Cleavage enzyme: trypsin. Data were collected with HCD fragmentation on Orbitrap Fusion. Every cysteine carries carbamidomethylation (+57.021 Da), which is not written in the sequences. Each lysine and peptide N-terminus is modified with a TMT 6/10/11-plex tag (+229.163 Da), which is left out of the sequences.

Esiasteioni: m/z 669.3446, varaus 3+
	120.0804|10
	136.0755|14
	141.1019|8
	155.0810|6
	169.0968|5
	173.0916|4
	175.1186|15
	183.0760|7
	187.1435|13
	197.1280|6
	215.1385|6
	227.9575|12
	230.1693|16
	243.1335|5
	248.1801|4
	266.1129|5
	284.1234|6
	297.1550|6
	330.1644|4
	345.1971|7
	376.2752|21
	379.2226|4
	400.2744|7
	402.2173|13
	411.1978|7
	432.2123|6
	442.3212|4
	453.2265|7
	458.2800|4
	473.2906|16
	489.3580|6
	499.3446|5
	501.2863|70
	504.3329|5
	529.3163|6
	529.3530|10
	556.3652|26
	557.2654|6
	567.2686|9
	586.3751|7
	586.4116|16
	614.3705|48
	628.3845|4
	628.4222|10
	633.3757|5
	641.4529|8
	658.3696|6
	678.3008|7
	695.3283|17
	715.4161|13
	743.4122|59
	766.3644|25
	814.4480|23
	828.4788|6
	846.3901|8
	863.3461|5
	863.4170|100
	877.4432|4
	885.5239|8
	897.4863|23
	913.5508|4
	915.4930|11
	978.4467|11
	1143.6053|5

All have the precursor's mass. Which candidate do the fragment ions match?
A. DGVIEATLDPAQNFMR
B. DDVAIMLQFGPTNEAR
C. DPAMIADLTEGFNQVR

It's A: DGVIEATLDPAQNFMR. Ion types: b and y; matched: 16 for A, 3 for B and 2 for C.

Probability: 99%
Assigned peaks: 175.1186: y1, 453.2265: y3, 567.2686: y4, 695.3283: y5, 766.3644: y6, 863.4170: y7, 432.2123: y7^2, 978.4467: y8, 345.1971: b1, 402.2173: b2, 501.2863: b3, 614.3705: b4, 743.4122: b5, 814.4480: b6, 915.4930: b7, 1143.6053: b9, 678.3008: y5-17, 846.3901: y7-17, 897.4863: b7-18, 473.2906: a3, 586.3751: a4, 715.4161: a5, 141.1019: internal-PA-28, 155.0810: internal-AT-18, 169.0968: internal-PA, 173.0916: internal-AT, 187.1435: internal-TL-28, 197.1280: internal-TL-18, 215.1385: internal-TL, 243.1335: internal-IE, 284.1234: internal-DPA, 297.1550: internal-PAQ, 330.1644: internal-TLD, 411.1978: internal-PAQN, 120.0804: imm. F, 230.1693: cleaved tag